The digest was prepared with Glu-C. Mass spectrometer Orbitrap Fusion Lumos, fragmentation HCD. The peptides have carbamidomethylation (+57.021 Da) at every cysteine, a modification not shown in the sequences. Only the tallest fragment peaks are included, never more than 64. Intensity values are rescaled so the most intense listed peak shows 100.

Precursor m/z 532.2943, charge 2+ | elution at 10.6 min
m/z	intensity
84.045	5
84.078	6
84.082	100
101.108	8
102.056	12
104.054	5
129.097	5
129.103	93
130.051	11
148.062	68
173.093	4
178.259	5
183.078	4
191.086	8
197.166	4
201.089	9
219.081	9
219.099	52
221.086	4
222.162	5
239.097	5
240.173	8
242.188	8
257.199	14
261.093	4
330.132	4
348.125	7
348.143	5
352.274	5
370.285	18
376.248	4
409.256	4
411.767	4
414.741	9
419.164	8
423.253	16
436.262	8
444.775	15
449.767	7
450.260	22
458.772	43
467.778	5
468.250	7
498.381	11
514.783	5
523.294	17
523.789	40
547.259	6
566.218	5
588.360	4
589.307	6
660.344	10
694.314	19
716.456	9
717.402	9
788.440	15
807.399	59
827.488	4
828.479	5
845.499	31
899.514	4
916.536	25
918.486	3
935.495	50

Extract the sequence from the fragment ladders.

The neutral mass is 1062.574 Da for the 2+ precursor at m/z 532.2943.

From the C-terminus, the y series, with water plus one proton (19.018) as its origin:
y1 148.062: +129.044 = E
y2 219.099: +71.037 = A
y3 348.143: +129.044 = E
y5 566.218: +218.075 = a gap consistent with A + M(+15.99), or M + S
y6 694.314: +128.096 = K
y7 807.399: +113.085 = L/I
y8 935.495: +128.096 = K
MH+ - last y ion: 128.09 = K

b-ion series, N-terminus onward, starting at 1.007 (a proton):
b2 257.199: +256.192 = maybe K + K
b3 370.285: +113.086 = L/I
b4 498.381: +128.096 = K
b6 716.456: +218.075 = a gap consistent with A + M(+15.99), or M + S
b7 845.499: +129.043 = E
b8 916.536: +71.037 = A
What is left from the last b ion to MH+ less water: 129.03 = E

Sequence with mass gaps: KKLK[gap 218.075]EAE. Any L could be I.

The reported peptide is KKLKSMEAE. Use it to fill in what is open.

SM accounts for the 218.075 gap (calc. 218.073).
Its calculated mass is 1062.574 Da, and the precursor gives 1062.574.

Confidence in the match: confident, 99%
Identified fragments: {"K-NH3 immonium": 84.08, "y1+": 148.06, "y7+": 807.40, "y2+": 219.10, "y8+": 935.50, "b8++": 458.77, "prec-NH3++": 523.79, "b7+": 845.50, "b8+": 916.54, "b8-NH3++": 450.26, "y6+": 694.31, "b3+": 370.29, "prec-H2O++": 523.29, "b7++": 423.25, "b2+": 257.20, "E immonium": 102.06, "y1-H2O+": 130.05, "b4+": 498.38, "int. SM": 219.08, "b6+": 716.46, "b7-NH3++": 414.74, "y2-H2O+": 201.09, "int. KL": 242.19, "a1+": 101.11, "int. SM-CO": 191.09, "b2-NH3+": 240.17, "int. SMEA": 419.16, "b8-H2O++": 449.77, "y8++": 468.25, "int. SME": 348.13, "M immonium": 104.05, "b7-NH3+": 828.48, "E-H2O immonium": 84.05, "b3-H2O+": 352.27, "y3+": 348.14, "y5+": 566.22, "y3-H2O+": 330.13, "b8-NH3+": 899.51, "int. ME": 261.09, "b7-H2O+": 827.49}